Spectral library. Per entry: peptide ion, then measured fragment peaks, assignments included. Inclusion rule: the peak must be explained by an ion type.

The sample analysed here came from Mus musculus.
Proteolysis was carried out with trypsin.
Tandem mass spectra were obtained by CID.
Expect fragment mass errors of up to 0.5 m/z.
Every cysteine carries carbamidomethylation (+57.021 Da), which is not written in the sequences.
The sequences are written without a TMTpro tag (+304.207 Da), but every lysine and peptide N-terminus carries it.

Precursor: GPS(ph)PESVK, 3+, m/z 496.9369
313.30 34 b4-H3PO4²⁺
319.23 20 y3²⁺
377.70 69 b5-H3PO4²⁺
421.46 46 b6-H3PO4²⁺
426.80 59 b5²⁺
431.92 999 y5²⁺
451.35 267 y1
452.45 80 y1 13C
510.82 144 b7-H2O²⁺
519.73 21 b7²⁺
550.30 40 y2
626.27 29 b3
637.32 39 y3
705.34 27 b4-H2O
Probability: 0.98